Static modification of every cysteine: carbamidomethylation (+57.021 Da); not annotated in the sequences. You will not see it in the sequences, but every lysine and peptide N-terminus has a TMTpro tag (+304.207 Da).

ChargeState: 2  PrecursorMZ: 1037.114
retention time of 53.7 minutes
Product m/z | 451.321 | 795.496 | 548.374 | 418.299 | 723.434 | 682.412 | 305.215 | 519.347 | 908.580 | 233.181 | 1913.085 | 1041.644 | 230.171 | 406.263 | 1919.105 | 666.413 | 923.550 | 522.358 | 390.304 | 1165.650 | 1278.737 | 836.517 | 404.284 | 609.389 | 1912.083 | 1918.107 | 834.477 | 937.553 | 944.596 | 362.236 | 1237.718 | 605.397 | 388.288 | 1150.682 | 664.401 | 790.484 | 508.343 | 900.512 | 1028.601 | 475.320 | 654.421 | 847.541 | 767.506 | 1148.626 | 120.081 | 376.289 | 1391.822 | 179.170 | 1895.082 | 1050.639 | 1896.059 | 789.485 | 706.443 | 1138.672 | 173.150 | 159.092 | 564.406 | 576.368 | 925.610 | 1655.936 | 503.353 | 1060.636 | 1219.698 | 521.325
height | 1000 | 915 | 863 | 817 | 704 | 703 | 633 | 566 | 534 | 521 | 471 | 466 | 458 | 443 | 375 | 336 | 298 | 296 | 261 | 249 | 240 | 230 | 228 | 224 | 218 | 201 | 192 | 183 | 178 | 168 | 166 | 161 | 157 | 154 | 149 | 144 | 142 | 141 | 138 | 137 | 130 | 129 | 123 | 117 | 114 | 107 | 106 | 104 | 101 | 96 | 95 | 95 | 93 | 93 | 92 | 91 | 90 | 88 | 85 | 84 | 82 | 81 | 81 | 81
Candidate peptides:
1) LTYLLQNSLGGSAK (99%)
Elemental formula: C81[13C]14H159N19[15N]4O27; Calculated mass: 2072.2127 Da; Intensity explained: 55%; Bonds covered: 12 of 13; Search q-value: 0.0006; Source protein: Kinesin-like protein KIFC1 (KIFC1, Q9BW19); Residues: 620-633
Peak identities:
451.321,y1+
795.496,b4+
418.299,b1+
723.434,y5+
682.412,b3+
305.215,cleaved tag
519.347,b2+
908.580,b5+
666.413,y4+
923.550,y7+
522.358,y2+
390.304,a1+
1165.650,y9+
1278.737,y10+
836.517,y6+
609.389,y3+
1237.718,b8+
1150.682,b7+
664.401,b3-H2O+
1028.601,precursor-NH3++
654.421,a3+
767.506,a4+
1148.626,y9-NH3+
1391.822,y11+
1655.936,y13+
1219.698,b8-H2O+

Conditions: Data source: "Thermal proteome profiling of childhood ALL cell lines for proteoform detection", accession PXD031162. Biological source: Homo sapiens. Thermal proteome profiling of 20 childhood B cell precursor acute lymphoblastic leukemia cell lines was used to detect functional proteoform groups from peptide melting curves and to link proteoform thermal stability to drug sensitivity. Each TMTpro 16-plex set combines eight heating temperatures (41–63 °C) of two cell lines and was deeply fractionated by HiRIEF before LC-MS/MS. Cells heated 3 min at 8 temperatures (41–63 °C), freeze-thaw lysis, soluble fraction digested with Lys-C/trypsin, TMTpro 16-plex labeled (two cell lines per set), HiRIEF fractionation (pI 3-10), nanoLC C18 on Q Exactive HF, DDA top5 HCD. Experimental condition: material: cells; health: childhood B cell precursor acute lymphoblastic leukemia; extract: soluble protein after heat treatment; fraction: 56. For digestion, trypsin was used. Instrument: Q Exactive HF; fragmentation: HCD.